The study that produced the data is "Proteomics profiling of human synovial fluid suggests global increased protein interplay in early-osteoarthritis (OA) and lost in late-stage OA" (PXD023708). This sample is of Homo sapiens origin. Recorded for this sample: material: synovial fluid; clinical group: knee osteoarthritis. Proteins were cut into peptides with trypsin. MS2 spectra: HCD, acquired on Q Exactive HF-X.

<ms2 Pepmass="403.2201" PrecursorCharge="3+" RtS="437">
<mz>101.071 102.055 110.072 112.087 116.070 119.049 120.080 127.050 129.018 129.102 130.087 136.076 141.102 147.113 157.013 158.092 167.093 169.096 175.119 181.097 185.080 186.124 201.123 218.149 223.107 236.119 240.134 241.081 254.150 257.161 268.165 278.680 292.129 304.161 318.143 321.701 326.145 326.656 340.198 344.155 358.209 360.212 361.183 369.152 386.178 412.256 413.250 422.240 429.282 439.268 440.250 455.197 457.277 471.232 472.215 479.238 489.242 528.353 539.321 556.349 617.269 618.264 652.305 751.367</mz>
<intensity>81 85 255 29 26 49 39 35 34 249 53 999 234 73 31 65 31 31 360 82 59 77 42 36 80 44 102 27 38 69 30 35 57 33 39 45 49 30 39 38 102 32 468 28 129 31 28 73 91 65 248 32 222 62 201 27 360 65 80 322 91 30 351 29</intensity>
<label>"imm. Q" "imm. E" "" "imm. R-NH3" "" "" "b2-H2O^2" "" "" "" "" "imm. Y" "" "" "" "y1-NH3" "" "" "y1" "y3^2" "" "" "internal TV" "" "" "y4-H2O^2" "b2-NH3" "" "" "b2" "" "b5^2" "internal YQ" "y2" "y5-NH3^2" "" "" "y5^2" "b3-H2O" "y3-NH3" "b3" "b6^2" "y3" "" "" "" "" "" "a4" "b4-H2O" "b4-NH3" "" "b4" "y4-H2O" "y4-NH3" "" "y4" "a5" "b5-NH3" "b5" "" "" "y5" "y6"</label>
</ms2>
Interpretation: K(+57.02)ATVVYQGER (60%) / (+57.02)-KATVVYQGER (25%)
Observed mass: 1206.638 Da